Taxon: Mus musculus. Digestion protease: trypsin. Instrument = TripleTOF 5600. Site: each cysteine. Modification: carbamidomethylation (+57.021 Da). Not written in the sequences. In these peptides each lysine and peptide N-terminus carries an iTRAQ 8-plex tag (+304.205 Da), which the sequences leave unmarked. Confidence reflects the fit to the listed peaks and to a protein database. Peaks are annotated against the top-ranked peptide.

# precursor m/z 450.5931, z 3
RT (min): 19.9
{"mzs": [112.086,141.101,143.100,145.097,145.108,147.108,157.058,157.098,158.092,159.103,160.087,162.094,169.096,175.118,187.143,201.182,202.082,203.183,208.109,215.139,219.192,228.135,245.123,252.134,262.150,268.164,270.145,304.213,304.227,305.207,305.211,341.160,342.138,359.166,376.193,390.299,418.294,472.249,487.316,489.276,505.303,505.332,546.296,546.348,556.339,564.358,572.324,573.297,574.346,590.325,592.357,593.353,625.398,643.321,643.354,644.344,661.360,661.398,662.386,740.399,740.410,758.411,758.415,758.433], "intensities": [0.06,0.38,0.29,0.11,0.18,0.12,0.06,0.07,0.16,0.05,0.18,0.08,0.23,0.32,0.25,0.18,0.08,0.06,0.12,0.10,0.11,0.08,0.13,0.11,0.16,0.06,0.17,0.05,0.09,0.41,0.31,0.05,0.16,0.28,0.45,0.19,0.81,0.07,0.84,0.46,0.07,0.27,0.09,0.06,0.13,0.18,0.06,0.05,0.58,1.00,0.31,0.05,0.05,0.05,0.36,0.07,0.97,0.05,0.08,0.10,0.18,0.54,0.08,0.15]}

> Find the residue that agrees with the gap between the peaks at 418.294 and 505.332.
Measured gap 87.038 versus residue mass 87.032: a match to serine (S).

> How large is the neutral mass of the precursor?
1348.757 Da = 3 × (m/z − 1.00728).

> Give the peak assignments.
112.086	immonium R-NH3
141.101	int(PA-CO)
158.092	y1-NH3
169.096	int(PA)
175.118	y1
187.143	int(TL-CO)
202.082	int(NS)
215.139	int(TL)
228.135	int(LN)
245.123	y2-NH3
252.134	int(PAT-H2O)
262.150	y2
270.145	int(PAT)
305.211	tag ion
359.166	y3-NH3
376.193	y3
390.299	a1
418.294	b1
472.249	y4-NH3
487.316	b2-H2O
489.276	y4
505.332	b2
564.358	a3
573.297	y5-NH3
574.346	b3-H2O
590.325	y5
592.357	b3
643.354	y6-H2O
661.360	y6
740.410	y7-H2O
758.415	y7

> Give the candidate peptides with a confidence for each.
LSSPATLNSR (very strong, 99%)

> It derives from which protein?
Trypsin (P00761, Sus scrofa), residues 98 to 107.

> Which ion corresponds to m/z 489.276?
That peak, m/z 489.276, is y4: the last 4 residues (LNSR), charge 1+.

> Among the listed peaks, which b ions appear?
b1, b2 and b3.